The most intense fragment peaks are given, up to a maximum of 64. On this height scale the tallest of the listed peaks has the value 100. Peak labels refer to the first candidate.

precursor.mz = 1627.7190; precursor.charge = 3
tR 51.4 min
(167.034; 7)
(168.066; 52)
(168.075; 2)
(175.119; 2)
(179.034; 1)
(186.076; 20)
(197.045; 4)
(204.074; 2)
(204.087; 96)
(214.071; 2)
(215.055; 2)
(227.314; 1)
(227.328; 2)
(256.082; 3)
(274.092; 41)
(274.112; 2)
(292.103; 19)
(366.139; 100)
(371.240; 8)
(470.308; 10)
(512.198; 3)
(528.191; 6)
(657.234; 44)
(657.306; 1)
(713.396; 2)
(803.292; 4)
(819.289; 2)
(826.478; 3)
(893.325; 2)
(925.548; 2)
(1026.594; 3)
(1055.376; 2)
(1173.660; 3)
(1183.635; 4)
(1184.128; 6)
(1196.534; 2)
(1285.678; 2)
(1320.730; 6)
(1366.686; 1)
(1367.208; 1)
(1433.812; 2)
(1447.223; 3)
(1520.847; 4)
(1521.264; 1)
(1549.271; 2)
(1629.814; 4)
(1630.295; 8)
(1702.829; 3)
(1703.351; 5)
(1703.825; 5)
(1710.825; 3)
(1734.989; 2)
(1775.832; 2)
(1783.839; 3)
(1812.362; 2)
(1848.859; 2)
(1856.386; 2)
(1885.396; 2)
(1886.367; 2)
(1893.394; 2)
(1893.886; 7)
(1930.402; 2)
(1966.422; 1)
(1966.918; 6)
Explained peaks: ox HexHexNAc = 366.139; ox HexNAc = 204.087; ox HexNAc-2H2O = 168.066; ox HexHexNAcNeuAc = 657.234; ox NeuAc-H2O = 274.092; ox HexNAc-H2O = 186.076; ox NeuAc = 292.103; y4 = 470.308; y3 = 371.240; y11 = 1320.730; Y1++ 13C = 1184.128; ox Hex2HexNAc = 528.191; y13 = 1520.847; Y1++ = 1183.635; ox HexHexNAcFuc = 512.198; y7 = 826.478; Y4++ = 1447.223; y10 = 1173.660; y9 = 1026.594; y1 = 175.119; y12 = 1433.812; y6 = 713.396; y8 = 925.548; y15 = 1734.989
Suggested sequence: VSN(+2715.96)QTLSLFFTVLQDVPVR as its M+2 isotope
Probability correct: 90%
Monoisotopic mass: 4878.1361 Da; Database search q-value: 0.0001; Precursor neutral mass: 4880.135 Da (M+2 peak); Order not shown by the fragments: V1-Q4, T5-L6, Q14-D15, P17-V18

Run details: The proteins had been digested by trypsin. The fragments were produced by HCD.